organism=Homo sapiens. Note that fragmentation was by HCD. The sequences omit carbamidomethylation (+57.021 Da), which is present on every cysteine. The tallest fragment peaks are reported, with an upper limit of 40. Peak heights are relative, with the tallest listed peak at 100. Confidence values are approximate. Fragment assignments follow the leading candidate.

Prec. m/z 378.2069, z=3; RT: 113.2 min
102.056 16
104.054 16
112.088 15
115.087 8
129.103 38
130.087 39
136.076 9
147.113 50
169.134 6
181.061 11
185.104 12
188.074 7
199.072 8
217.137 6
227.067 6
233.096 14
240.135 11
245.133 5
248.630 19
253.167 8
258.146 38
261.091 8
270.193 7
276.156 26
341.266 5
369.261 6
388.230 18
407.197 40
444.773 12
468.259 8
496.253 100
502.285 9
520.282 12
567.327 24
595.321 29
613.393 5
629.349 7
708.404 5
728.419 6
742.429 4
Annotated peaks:
147.113 → y1
276.156 → y2
407.197 → y3
520.282 → y4
388.230 → y6²⁺
444.773 → y7²⁺
502.285 → y8²⁺
129.103 → y1-H2O
130.087 → y1-NH3
258.146 → y2-H2O
227.067 → b2-H2O
496.253 → b4-H2O
248.630 → b4-H2O²⁺
595.321 → b5-H2O
708.404 → b6-H2O
102.056 → a1
217.137 → internal LM-CO
233.096 → internal ME-CO
245.133 → internal LM
261.091 → internal ME
270.193 → internal LR
369.261 → internal LRV
104.054 → imm. M
112.088 → imm. R-NH3
Putative IDs:
1. EDLRVLMEK: firm
Calculated monoisotopic mass: 1131.5958 Da; Precursor mass error: +2.7 ppm; Cleavages seen: 7 of 8; Protein: Protein S100-A10 (S100A10, P60903); Species: Homo sapiens; Measured neutral mass: 1131.599 Da; Residues whose order the peaks leave open: R4-V5